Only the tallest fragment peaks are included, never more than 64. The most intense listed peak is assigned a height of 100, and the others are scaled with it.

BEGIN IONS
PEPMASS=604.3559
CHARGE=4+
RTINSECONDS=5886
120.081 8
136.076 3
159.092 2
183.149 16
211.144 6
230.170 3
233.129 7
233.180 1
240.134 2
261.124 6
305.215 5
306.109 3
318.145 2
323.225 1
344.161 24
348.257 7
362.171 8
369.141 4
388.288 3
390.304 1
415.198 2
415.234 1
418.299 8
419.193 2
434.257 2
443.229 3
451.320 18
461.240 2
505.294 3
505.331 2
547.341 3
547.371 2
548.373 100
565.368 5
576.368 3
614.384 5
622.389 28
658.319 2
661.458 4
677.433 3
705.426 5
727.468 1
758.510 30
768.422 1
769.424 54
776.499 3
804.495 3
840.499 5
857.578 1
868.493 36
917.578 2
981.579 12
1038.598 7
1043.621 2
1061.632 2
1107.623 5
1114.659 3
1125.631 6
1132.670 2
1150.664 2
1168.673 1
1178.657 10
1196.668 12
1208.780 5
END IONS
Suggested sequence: (+304.21)-LFGM(+15.99)VLGSAPYTVPLPK(+304.21)
Confidence: 0.99
Mods: a TMTpro tag on the N-terminus, oxidation on M4 and a TMTpro tag on K17; Chemical formula: C102[13C]14H186N20[15N]4O28S; Mass error: +0.2 ppm; Backbone bonds with an ion: 14 of 16; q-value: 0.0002; Species: Rattus norvegicus; Order not shown by the fragments: P10-T12
Fragment matches: 451.320 (y1+), 548.373 (y2+), 661.458 (y3+), 758.510 (y4+), 857.578 (y5+), 418.299 (b1+), 565.368 (b2+), 622.389 (b3+), 769.424 (b4+), 868.493 (b5+), 981.579 (b6+), 1038.598 (b7+), 1125.631 (b8+), 1196.668 (b9+), 705.426 (b4-CH4SO+), 804.495 (b5-CH4SO+), 917.578 (b6-CH4SO+), 1061.632 (b8-CH4SO+), 1107.623 (b8-H2O+), 1132.670 (b9-CH4SO+), 1178.657 (b9-H2O+), 390.304 (a1+), 840.499 (a5+), 1168.673 (a9+), 183.149 (internal-PL-CO), 211.144 (internal-PL), 233.129 (internal-PY-CO), 261.124 (internal-PY), 344.161 (internal-PYT-H2O), 362.171 (internal-PYT), 419.193 (internal-SAPY), 461.240 (internal-PYTV), 120.081 (Imm-F), 136.076 (Imm-Y), 305.215 (whole tag)

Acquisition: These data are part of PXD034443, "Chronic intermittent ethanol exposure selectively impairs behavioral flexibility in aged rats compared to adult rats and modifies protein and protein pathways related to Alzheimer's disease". Sample source (organism): Rattus norvegicus. The sample: material: hippocampus; time: aged (70 weeks old at start); tmt mix: ethanol gavage and water gavage rats; fraction: 4. Proteolytic enzyme: trypsin. The mass spectrometer used for acquisition was Q Exactive HF.